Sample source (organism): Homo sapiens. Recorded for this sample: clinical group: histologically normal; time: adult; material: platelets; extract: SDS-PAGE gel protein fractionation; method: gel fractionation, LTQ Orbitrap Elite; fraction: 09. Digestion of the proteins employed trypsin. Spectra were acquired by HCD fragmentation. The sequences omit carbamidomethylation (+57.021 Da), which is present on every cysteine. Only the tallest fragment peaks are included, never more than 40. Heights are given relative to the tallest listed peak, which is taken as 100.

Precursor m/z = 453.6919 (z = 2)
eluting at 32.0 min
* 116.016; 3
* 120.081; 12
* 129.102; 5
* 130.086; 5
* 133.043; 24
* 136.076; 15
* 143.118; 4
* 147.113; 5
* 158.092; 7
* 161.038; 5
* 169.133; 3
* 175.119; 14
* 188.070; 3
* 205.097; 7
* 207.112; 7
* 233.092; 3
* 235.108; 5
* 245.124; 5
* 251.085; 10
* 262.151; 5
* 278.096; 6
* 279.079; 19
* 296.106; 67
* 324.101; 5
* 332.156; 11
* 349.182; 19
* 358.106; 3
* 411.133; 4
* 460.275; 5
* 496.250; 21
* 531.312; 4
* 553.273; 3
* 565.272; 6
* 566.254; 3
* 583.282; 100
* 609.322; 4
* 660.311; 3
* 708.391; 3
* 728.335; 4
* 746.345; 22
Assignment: CYSFSSR (confidence 99%)
Molecular formula: C38H55N11O13S | Calculated mass: 905.3702 Da | Error: -1.0 ppm | Matched intensity: 77% | Taxon: Homo sapiens
Annotated peaks:
| m/z | ion |
|---|---|
| 120.081 | imm. F |
| 133.043 | a1 |
| 136.076 | imm. Y |
| 158.092 | y1-17 |
| 175.119 | y1 |
| 207.112 | SF-28 internal |
| 235.108 | SF internal |
| 245.124 | y2-17 |
| 262.151 | y2 |
| 296.106 | a2 |
| 324.101 | b2 |
| 332.156 | y3-17 |
| 349.182 | y3 |
| 411.133 | b3 |
| 496.250 | y4 |
| 565.272 | y5-18 |
| 566.254 | y5-17 |
| 583.282 | y5 |
| 728.335 | y6-18 |
| 746.345 | y6 |